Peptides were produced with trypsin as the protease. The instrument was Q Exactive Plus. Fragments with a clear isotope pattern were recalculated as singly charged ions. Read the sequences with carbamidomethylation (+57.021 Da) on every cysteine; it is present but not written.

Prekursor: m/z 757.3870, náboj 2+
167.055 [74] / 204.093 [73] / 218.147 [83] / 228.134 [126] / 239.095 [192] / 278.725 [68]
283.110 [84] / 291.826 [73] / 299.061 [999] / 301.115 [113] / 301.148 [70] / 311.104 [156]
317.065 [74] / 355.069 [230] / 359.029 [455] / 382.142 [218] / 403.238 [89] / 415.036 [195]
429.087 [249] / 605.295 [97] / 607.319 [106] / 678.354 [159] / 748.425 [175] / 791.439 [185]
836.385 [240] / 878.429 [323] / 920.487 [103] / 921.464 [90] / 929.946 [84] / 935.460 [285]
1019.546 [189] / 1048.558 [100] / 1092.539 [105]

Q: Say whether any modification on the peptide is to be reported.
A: Yes, the peptide is modified: oxidation on M1.

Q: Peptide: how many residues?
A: It contains 13 residues.

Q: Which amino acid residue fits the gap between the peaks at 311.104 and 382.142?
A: Measured gap 71.038 versus residue mass 71.037: a match to alanine (A).

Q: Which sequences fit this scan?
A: M[Oxidation]YAIVEIAGQQFK
Confidence: very high

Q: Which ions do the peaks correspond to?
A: y5 at 607.319; y6 at 678.354; y7 at 791.439; y8 at 920.487; y9 at 1019.546; b2 at 311.104; b3 at 382.142; b10 at 1092.539; a2 at 283.110